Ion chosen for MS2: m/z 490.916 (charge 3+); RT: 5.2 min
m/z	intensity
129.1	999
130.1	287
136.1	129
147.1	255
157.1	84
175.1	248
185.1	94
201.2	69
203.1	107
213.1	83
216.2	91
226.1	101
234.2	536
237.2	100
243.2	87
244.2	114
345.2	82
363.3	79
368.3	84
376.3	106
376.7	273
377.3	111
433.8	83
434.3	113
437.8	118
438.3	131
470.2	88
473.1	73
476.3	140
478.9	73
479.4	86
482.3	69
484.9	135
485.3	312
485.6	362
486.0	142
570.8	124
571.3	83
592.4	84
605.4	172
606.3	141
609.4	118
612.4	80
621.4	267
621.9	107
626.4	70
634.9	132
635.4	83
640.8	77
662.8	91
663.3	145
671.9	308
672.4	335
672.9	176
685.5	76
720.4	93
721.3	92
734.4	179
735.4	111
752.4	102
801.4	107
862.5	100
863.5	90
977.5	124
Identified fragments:
* 147.1 = y1 +K
* 234.2 = y2 +S
* 363.3 = y3 +E
* 476.3 = y4 +L
* 605.4 = y5 +E
* 734.4 = y6 +E
* 862.5 = y7 +K
* 977.5 = y8 +D
* 570.8 = y9++ +Y
* 621.4 = y10++ +T
* 671.9 = y11++ +T
* 609.4 = b5
* 433.8 = b7++ +KE
* 129.1 = y1-H2O
* 216.2 = y2-H2O
* 345.2 = y3-H2O
* 612.4 = y10-H2O++
* 213.1 = b2-NH3
* 662.8 = b11++ or y11-H2O++
* 485.3 = p-H2O+++
* 136.1 = immonium Y
* 735.4 = y6 13C
Candidate: KTTYDKEELESK (confidence 99%)
Monoisotopic mass: 1469.7250 Da; Explained intensity: 46%; Backbone bonds with an ion: 11 of 11; From protein: Heat shock protein DnaJ domain protein (Nmar_0737, A9A4E4); Location: 64-75; Taxon: Nitrosopumilus maritimus; Precursor neutral mass: 1469.726 Da

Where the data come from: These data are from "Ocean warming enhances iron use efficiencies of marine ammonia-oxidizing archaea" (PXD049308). This one is from Nitrosopumilus maritimus SCM1. The sample: strain: SCM1; material: whole cells; medium: trace metal clean medium with 1 mM ammonia. Digestion enzyme: trypsin. Note that the instrument was Orbitrap Fusion. Expect fragment mass errors of up to 0.5 m/z.